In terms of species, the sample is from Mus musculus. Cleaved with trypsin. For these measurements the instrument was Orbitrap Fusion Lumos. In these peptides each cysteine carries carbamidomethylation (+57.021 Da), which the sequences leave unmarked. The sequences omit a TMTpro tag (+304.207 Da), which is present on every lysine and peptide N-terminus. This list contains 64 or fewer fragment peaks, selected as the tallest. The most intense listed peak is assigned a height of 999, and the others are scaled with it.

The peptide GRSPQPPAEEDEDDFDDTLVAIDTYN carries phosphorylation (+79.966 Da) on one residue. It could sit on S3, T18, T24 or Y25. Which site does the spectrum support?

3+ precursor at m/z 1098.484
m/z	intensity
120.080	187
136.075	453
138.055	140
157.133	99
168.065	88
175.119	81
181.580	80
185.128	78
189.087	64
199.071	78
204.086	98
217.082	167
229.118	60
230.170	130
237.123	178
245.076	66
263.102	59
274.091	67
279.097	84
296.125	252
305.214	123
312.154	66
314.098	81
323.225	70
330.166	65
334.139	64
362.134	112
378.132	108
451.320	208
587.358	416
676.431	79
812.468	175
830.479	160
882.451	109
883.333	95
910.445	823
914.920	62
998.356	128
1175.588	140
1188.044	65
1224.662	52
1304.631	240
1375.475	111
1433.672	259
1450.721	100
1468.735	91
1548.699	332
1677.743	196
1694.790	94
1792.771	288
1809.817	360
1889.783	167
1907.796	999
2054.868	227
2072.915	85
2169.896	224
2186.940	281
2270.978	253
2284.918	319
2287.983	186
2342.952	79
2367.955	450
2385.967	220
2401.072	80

b5 at 910.445, b11 at 1548.699 and b14 at 1907.796: consistent with S3, not with T18. When tested against b5 at 910.445, b11 at 1548.699 and b14 at 1907.796, the placement at S3 holds and the placement at T24 does not. The site that agrees with b5 at 910.445, b11 at 1548.699 and b14 at 1907.796 is S3 and not Y25. GRS[+79.9663]PQPPAEEDEDDFDDTLVAIDTYN, with S3 as the site.

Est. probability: 0.99
Interpreted peaks: {"120.08": "immonium F", "136.08": "immonium Y", "157.13": "AI-28 internal", "185.13": "AI internal", "189.09": "DT-28 internal", "199.07": "DT-18 internal", "217.08": "DT internal", "229.12": "ID internal", "245.08": "ED internal", "263.10": "DF internal", "279.10": "y2-17", "296.13": "y2", "305.21": "intact tag", "312.15": "DTL-18 internal", "330.17": "DTL internal", "378.13": "DDF internal", "587.36": "b3-98", "812.47": "b5-98", "882.45": "a5", "910.45": "b5", "1175.59": "b8", "1304.63": "b9", "1433.67": "b10", "1450.72": "b11-98", "1548.70": "b11", "1677.74": "b12", "1694.79": "b13-98", "1792.77": "b13", "1809.82": "b14-98", "1889.78": "b14-18", "1907.80": "b14", "2054.87": "b15", "2169.90": "b16", "2186.94": "b17-98", "2284.92": "b17", "2287.98": "b18-98", "2367.96": "b18-18", "2385.97": "b18", "2401.07": "b19-98"}